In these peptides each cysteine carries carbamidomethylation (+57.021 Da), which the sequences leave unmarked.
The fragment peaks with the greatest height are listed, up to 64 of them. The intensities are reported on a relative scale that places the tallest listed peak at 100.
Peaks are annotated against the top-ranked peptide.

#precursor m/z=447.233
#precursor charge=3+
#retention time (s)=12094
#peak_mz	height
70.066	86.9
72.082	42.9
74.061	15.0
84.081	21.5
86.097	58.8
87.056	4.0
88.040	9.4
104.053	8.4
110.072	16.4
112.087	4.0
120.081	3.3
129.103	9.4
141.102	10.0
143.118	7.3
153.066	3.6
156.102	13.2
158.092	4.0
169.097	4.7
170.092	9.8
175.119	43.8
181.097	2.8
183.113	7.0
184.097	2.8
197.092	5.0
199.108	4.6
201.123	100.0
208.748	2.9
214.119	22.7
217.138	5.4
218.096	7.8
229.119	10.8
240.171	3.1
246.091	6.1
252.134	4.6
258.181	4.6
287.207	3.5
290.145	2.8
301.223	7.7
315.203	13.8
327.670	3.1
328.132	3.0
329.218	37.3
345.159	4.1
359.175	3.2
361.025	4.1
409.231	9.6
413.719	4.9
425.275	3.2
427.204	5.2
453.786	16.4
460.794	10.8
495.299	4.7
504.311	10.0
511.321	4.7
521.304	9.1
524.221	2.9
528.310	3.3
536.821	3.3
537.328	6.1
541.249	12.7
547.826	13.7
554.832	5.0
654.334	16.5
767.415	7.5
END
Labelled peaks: 175.12 = y1+, 290.15 = y2+, 427.20 = y3+, 541.25 = y4+, 654.33 = y5+, 327.67 = y5++, 767.42 = y6+, 229.12 = b2+, 158.09 = y1-NH3+, 524.22 = y4-NH3+, 88.04 = a1+, 201.12 = a2+, 214.12 = int VN, 218.10 = int NM-CO, 246.09 = int NM, 345.16 = int VNM, 359.18 = int NML, 72.08 = imm(V), 86.10 = imm(L/I), 87.06 = imm(N), 104.05 = imm(M), 110.07 = imm(H), 112.09 = imm(R-NH3)
Call: DIVNMLLNHDR 0.99
Mods: none
Formula: C56H94N18O18S
Backbone bonds with an ion: 7 of 10
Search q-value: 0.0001
From protein: Alpha-1,4 glucan phosphorylase (PYGL, A0ABI7VWS2)
Location: 791-801
Precursor neutral mass: 1338.677 Da
Order taken from the database: D1-I2, V3-M5

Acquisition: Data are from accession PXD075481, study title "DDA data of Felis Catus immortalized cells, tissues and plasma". The biological source of the sample is Felis catus. Recorded for this sample: material: brain tissue; health: healthy. Proteolysis: trypsin. The instrument in this experiment was Q Exactive HF; ions were fragmented by HCD.